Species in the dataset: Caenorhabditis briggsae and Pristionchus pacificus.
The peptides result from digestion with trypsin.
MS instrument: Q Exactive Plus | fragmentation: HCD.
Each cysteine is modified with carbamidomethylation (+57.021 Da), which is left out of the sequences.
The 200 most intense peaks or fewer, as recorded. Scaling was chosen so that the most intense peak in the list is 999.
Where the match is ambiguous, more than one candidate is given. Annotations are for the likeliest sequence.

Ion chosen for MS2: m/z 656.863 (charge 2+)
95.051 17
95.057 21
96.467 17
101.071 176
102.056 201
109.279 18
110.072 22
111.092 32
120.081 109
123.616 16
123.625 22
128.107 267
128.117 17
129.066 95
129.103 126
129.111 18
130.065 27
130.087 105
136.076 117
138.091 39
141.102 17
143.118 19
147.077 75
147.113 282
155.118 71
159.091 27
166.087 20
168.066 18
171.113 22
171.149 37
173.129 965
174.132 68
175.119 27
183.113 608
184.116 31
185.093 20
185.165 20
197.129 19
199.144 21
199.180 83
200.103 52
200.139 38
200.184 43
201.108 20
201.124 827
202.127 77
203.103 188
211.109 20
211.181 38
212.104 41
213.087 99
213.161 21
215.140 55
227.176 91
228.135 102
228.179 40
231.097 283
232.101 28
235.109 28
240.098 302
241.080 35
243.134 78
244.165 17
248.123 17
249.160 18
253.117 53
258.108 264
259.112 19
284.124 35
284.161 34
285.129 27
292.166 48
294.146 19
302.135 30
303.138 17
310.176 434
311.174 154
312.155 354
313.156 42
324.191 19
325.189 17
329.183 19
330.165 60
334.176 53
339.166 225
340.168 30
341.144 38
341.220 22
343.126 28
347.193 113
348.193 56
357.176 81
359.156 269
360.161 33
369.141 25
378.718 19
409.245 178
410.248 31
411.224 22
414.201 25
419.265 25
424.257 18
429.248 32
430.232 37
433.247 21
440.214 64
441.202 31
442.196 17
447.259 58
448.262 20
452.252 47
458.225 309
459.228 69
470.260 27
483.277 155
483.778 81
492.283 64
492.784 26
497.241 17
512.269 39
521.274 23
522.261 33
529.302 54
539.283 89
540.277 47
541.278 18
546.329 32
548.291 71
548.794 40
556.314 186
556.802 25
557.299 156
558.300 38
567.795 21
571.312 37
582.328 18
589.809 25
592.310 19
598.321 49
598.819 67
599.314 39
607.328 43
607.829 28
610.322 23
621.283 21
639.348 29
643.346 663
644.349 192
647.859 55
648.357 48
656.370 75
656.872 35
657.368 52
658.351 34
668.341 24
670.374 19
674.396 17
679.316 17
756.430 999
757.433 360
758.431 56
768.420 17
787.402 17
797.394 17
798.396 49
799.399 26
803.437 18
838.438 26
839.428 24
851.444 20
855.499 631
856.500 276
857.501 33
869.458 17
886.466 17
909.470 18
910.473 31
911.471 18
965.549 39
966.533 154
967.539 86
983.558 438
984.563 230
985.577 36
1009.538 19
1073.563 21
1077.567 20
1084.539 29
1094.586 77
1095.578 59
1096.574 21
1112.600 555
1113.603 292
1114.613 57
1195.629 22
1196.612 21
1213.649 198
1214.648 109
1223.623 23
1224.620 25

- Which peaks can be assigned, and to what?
  imm Q	101.071
imm E	102.056
imm F	120.081
y1-H2O	129.103
y1-NH3	130.087
imm Y	136.076
y1	147.113
a2	173.129
a2 M+1	174.132
b2-H2O	183.113
b2-H2O M+1	184.116
internal VL-CO	185.165
internal QV-CO	200.139
b2	201.124
b2 M+1	202.127
internal TE-CO	203.103
internal TE-H2O	213.087
internal VL	213.161
internal QV	228.135
internal TE	231.097
internal TE M+1	232.101
internal SF	235.109
internal EQ-H2O	240.098
internal EQ	258.108
internal EQ M+1	259.112
y2-H2O	292.166
y2	310.176
b3-H2O	312.155
b3-H2O M+1	313.156
b3	330.165
internal SFV	334.176
internal EQV-H2O	339.166
internal EQV-H2O M+1	340.168
internal TEQ-H2O	341.144
internal QVL	341.220
internal LSF	348.193
internal EQV	357.176
internal TEQ	359.156
internal TEQ M+1	360.161
y6++	378.718
y3	409.245
y3 M+1	410.248
a4	430.232
b4-H2O	440.214
b4-NH3	441.202
internal VLSF	447.259
internal VLSF M+1	448.262
b4	458.225
b4 M+1	459.228
internal EQVL	470.260
y8-H2O++	483.277
y8-H2O++ M+1	483.778
y8++	492.283
y8++ M+1	492.784
internal SFVY	497.241
a5	529.302
b5-H2O	539.283
y9-NH3++	548.291
y9-NH3++ M+1	548.794
y4	556.314
y9++	556.802
b5	557.299
b5 M+1	558.300
y10-H2O++	598.321
y10-NH3++	598.819
y10++	607.328
y10++ M+1	607.829
y5	643.346
y5 M+1	644.349
parent-H2O++	647.859
parent-H2O++ M+1	648.357
b6	670.374
y6	756.430
y6 M+1	757.433
y6 M+2	758.431
y7	855.499
y7 M+1	856.500
y7 M+2	857.501
b8-H2O	886.466
y8-H2O	965.549
y8-NH3	966.533
y8-NH3 M+1	967.539
y8	983.558
y8 M+1	984.563
y9-H2O	1094.586
y9	1112.600
y9 M+1	1113.603
y9 M+2	1114.613
y10-H2O	1195.629
y10-NH3	1196.612
y10	1213.649
y10 M+1	1214.648

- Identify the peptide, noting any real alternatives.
  VTEQVLSFVYK
Confidence: 0.99

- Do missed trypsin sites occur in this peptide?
  There are none.

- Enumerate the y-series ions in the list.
  y1, y2, y3, y4, y5, y6, y7, y8, y9 and y10.

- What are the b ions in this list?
  b2, b3, b4, b5 and b6.